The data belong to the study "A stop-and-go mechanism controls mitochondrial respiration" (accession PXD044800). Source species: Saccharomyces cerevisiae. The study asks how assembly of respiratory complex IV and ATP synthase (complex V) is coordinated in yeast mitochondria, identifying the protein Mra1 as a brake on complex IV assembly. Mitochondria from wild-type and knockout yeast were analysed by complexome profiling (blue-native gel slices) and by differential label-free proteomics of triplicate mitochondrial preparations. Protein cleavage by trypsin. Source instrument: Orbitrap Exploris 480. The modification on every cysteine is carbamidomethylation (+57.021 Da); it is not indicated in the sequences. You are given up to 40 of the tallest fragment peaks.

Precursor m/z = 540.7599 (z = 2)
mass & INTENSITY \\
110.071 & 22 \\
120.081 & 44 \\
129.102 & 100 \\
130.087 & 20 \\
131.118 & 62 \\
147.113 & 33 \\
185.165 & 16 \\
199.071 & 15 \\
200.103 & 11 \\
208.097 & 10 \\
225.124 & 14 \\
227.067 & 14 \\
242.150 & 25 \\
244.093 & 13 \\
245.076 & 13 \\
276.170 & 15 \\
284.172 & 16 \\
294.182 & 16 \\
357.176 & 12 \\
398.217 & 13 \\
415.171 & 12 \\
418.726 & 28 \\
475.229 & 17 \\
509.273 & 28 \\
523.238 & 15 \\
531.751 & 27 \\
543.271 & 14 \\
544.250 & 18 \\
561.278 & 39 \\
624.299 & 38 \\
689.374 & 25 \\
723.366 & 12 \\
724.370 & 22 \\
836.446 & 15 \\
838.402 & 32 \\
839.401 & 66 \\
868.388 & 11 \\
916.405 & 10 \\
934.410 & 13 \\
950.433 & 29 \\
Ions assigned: y1+ = 147.113; y2+ = 284.172; y3+ = 398.217; y4+ = 561.278; y5+ = 689.374; y6+ = 836.446; y6++ = 418.726; b2+ = 245.076; b7+ = 934.410; y1-H2O+ = 129.102; y1-NH3+ = 130.087; y4-H2O+ = 543.271; y4-NH3+ = 544.250; b2-H2O+ = 227.067; b7-H2O+ = 916.405; prec-H2O++ = 531.751; internal YNH = 415.171; imm H = 110.071; imm F = 120.081
Proposed peptides:
* EDFKYNHK, 99%
PTMs: none
Chemical formula: C49H69N13O15
Theoretical neutral mass: 1079.5036 Da
Cleavages seen: 6 of 7
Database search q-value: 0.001
Species: Saccharomyces cerevisiae
Specificity: one end was not made by the enzyme